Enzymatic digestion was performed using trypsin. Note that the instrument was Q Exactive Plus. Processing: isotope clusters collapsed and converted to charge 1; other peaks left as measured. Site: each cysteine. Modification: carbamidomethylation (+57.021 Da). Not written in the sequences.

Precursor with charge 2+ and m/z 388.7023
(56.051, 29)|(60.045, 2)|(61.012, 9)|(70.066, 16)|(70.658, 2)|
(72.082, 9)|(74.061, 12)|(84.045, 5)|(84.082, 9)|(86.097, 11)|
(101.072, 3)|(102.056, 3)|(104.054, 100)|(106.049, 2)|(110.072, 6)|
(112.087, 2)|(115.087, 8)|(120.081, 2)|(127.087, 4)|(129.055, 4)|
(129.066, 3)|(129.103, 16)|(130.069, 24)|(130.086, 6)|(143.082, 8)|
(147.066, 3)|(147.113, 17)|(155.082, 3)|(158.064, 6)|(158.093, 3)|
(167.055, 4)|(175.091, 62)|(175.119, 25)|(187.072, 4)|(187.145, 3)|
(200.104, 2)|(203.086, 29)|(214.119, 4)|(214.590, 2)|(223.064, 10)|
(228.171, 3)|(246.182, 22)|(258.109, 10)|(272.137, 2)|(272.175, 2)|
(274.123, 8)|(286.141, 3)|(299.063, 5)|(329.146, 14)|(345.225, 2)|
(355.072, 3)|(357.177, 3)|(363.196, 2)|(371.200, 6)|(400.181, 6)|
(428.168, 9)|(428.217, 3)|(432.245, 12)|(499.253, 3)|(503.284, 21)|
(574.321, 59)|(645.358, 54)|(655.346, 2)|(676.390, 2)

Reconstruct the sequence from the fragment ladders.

Precursor m/z = 388.7023, charge = 2+, neutral mass = 775.390 Da.

From the C-terminus, the y series, with water plus one proton (19.018) as its origin:
y1 147.113: +128.095 = K
y2 246.182: +99.069 = V
y ion 432.245: +186.063 = a gap consistent with W, or A + D, or E + G
y ion 503.284: +71.039 = A
y ion 574.321: +71.037 = A
y ion 645.358: +71.037 = A
What is left from the last y ion to MH+: 131.04 = M

b series, N-terminal end first, starting from the mass of a proton (1.007):
b2 203.086: +202.079 = a gap consistent with A + M, or D + S, or T + T
b3 274.123: +71.037 = A

These singly charged ions give only part of the sequence: MAAA{186.063}VK.

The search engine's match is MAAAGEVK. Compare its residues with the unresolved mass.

The gap of 186.063 is GE, calculated 186.064.
The peptide's calculated mass is 775.390 Da.

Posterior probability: 99%
Annotation: 147.113 (y1 +K), 246.182 (y2 +V), 432.245 (y4 +GE), 503.284 (y5 +A), 574.321 (y6 +A), 645.358 (y7 +A), 203.086 (b2 +MA), 274.123 (b3 +A), 129.103 (y1-H2O), 130.086 (y1-NH3), 228.171 (y2-H2O), 175.091 (a2), 101.072 (int(AG-CO)), 115.087 (int(AA-CO)), 129.066 (int(AG)), 143.082 (int(AA)), 187.072 (int(GE)), 200.104 (int(AAG)), 214.119 (int(AAA)), 258.109 (int(AGE)), 286.141 (int(GEV)), 329.146 (int(AAGE)), 357.177 (int(AGEV)), 72.082 (imm V), 84.045 (imm E-H2O), 84.082 (imm K-NH3), 102.056 (imm E), 104.054 (imm M)